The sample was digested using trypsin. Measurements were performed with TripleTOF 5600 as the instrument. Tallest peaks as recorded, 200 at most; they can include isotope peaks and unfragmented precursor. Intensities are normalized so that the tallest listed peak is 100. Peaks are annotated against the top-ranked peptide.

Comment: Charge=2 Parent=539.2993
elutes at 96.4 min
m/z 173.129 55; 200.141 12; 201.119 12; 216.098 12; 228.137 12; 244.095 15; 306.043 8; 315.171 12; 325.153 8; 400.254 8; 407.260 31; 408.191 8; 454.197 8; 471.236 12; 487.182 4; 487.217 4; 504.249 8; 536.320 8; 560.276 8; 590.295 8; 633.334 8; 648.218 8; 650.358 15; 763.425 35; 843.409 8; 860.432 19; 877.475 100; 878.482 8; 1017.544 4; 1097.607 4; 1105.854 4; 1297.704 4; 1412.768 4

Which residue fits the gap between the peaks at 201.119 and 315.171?
A gap of 114.052 fits asparagine (N), residue mass 114.043.

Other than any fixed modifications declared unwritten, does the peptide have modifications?
Nope.

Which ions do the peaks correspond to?
m/z 173.129: a2
m/z 201.119: b2
m/z 315.171: b3
m/z 407.260: y3
m/z 633.334: y5-17
m/z 650.358: y5
m/z 763.425: y6
m/z 860.432: y7-17
m/z 877.475: y7
m/z 878.482: y7+i

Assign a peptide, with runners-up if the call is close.
SLNINEFLK
How sure: almost certain
Other contenders: none